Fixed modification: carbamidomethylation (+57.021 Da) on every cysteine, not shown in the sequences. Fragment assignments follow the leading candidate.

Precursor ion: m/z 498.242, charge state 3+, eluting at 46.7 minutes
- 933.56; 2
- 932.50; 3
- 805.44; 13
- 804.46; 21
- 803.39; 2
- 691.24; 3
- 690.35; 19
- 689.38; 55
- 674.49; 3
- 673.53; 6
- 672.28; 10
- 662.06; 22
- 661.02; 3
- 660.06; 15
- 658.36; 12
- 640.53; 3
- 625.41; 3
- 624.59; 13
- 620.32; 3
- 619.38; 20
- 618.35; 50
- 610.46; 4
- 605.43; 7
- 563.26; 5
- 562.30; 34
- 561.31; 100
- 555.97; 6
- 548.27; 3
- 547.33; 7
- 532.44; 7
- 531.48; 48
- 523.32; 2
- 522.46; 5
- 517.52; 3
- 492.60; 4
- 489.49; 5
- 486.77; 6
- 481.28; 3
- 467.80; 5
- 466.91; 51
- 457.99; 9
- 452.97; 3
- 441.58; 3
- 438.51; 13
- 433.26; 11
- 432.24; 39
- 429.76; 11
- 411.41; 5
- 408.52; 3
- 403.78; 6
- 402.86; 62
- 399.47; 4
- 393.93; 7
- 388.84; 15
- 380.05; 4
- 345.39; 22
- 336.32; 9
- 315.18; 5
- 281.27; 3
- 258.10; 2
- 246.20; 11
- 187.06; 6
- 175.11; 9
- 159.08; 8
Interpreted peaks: 159.08 is imm W, 175.11 is y_1, 246.20 is y_2, 281.27 is y_4++, 336.32 is y_5-H2O++, 345.39 is y_5++, 402.86 is b_6++, 432.24 is y_3 or b_3, 438.51 is y_6++, 457.99 is b_7-H2O++, 466.91 is b_7++, 531.48 is y_8++ or b_8++, 547.33 is b_4, 548.27 is b_4 iso1, 561.31 is y_4, 562.30 is y_4 iso1, 618.35 is b_5, 619.38 is b_5 iso1, 624.59 is b_9++, 660.06 is b_10++ or y_10-H2O++, 689.38 is y_5, 690.35 is y_5 iso1, 804.46 is b_6, 805.44 is b_6 iso1, 932.50 is b_7, 933.56 is b_7 iso1
Ranked matches:
1) RQFDAWQEWAR	99%
Modified residues: none
Monoisotopic mass: 1491.7007 Da
Intensity explained: 75%
Backbone bonds with an ion: 6 of 10
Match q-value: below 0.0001
From protein: Aspartate--tRNA(Asp/Asn) ligase (aspS, U1FEL5)
Residues: 328-338
Order not fixed by the main ion series: R1-D4, E8-W9

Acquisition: This sample is of Cutibacterium granulosum DSM 20700 origin. The digesting enzyme was trypsin. How were the spectra acquired? On Orbitrap Fusion Lumos, using CID. Fragment tolerance: 0.5 m/z.